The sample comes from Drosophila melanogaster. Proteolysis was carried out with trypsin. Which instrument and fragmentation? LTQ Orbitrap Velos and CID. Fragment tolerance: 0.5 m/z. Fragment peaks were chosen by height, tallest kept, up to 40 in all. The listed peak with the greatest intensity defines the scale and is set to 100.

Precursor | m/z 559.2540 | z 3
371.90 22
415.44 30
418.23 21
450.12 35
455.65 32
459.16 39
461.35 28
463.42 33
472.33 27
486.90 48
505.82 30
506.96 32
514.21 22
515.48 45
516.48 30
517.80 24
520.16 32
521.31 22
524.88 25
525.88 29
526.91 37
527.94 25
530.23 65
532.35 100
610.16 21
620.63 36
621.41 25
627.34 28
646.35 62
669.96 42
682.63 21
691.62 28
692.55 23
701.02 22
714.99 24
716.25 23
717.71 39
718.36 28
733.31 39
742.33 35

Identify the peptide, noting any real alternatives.
YLHNVDSNSNNNER, probability 0.99

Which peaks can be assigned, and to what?
y_4 532.35, y_5 646.35, y_6 733.31, b_6 742.33, b_7++ or y_7-H2O++ 415.44, b_5 627.34, b_8++ 472.33, b_6++ 371.90, y_4-H2O 514.21, y_3 418.23

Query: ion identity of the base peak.
Ion: y_4. m/z: 532.35. Corresponds to the last 4 residues (NNER), charge 1+.

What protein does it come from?
Peptidyl-alpha-hydroxyglycine alpha-amidating lyase 1 (Pal1, Q9V5E1), residues 41 to 54.

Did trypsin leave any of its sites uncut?
None present.

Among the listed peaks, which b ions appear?
b5, b6 and b8.